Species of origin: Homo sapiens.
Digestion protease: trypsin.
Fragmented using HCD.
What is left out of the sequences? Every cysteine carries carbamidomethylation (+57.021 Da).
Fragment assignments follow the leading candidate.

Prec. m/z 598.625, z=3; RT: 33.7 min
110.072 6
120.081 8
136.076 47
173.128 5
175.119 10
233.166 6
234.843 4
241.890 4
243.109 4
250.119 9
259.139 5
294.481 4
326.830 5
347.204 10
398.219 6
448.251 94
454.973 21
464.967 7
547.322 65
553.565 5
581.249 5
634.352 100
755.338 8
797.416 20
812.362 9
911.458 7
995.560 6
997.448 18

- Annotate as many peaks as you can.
  175.119 is y1+, 347.204 is y3+, 448.251 is y4+, 547.322 is y5+, 634.352 is y6+, 797.416 is y7+, 911.458 is y8+, 398.219 is b3+, 812.362 is b7+, 997.448 is b9+, 259.139 is y2-NH3+, 233.166 is a2+, 243.109 is int. NGA, 110.072 is imm. H, 120.081 is imm. F, 136.076 is imm. Y

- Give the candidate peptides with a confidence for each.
    FIHNENGANYSVTATR (99%)

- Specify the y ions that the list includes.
  y1, y3, y4, y5, y6, y7 and y8.

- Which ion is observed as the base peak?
  The ion observed at m/z 634.352 is y6+. It represents the last 6 residues (SVTATR), charge 1+.

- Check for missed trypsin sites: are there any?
  Count: 0.

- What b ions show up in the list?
  b3, b7 and b9.